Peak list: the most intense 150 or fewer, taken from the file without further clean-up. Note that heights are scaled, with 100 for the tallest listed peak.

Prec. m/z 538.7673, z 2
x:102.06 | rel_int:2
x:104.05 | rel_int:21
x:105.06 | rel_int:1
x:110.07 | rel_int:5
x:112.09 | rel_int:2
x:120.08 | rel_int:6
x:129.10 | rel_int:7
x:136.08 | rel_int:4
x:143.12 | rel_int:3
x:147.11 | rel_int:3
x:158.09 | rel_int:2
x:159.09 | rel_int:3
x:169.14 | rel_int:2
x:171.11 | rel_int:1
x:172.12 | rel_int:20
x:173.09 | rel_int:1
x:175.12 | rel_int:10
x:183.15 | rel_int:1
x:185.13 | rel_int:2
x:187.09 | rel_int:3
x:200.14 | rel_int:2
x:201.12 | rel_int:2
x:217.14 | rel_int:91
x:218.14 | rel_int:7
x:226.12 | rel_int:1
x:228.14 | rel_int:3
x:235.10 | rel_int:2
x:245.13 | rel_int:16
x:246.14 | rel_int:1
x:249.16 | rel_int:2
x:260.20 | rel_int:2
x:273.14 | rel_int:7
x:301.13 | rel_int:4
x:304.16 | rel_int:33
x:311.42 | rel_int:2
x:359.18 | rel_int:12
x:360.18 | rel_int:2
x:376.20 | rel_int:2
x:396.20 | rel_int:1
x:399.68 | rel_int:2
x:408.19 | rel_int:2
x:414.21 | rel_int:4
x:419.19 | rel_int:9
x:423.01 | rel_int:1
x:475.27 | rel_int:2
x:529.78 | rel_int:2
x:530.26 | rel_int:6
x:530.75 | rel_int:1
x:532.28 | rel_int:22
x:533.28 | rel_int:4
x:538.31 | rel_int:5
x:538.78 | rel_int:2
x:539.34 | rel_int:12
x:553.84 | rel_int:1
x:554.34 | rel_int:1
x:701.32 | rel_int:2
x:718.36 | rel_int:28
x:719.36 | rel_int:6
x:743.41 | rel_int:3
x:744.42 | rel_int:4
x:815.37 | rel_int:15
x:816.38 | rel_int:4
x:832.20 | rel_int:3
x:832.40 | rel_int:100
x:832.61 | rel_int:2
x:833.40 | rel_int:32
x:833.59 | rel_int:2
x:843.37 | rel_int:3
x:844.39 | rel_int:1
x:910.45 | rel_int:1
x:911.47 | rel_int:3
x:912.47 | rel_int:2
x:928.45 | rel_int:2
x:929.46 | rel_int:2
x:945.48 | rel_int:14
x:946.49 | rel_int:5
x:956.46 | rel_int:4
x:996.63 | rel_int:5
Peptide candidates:
#1 MINWLDER | 0.99
Elemental formula: C47H73N13O14S | Calculated monoisotopic mass: 1075.5121 Da | Cleavages seen: 7 of 7 | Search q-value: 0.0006 | Protein's organism: Acididesulfobacillus acetoxydans | Neutral mass: 1075.520 Da | Order not fixed by the main ion series: none
Assignments: y1 at 175.12; y2 at 304.16; y3 at 419.19; y4 at 532.28; y5 at 718.36; y6 at 832.40; y7 at 945.48; b2 at 245.13; b3 at 359.18; y1-NH3 at 158.09; y6-NH3 at 815.37; y6-NH3 2+ at 408.19; y7-NH3 at 928.45; a2 at 217.14; p-NH3 2+ at 530.26; int IN-CO at 200.14; int IN at 228.14; int NW-CO at 273.14; int NW at 301.13; int INW at 414.21; immonium E at 102.06; immonium M at 104.05; immonium R-NH3 at 112.09; immonium W at 159.09; immonium M iso1 at 105.06; a2 iso1 at 218.14; b2 iso1 at 246.14; b3 iso1 at 360.18; p-NH3 2+ iso1 at 530.75; y4 iso1 at 533.28; y5 iso1 at 719.36; y6-NH3 iso1 at 816.38; y6 iso1 at 833.40; y7-NH3 iso1 at 929.46; y7 iso1 at 946.49

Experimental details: The sample was prepared from Acididesulfobacillus acetoxydans. Experimental condition: strain: DSM 29876; material: cells; medium: anoxic basal medium with glycerol and yeast extract; time: mid-exponential phase; treatment: nitrate as electron acceptor (20 mM nitrate). Enzyme: trypsin. Recorded with HCD fragmentation (instrument: Orbitrap Exploris 480).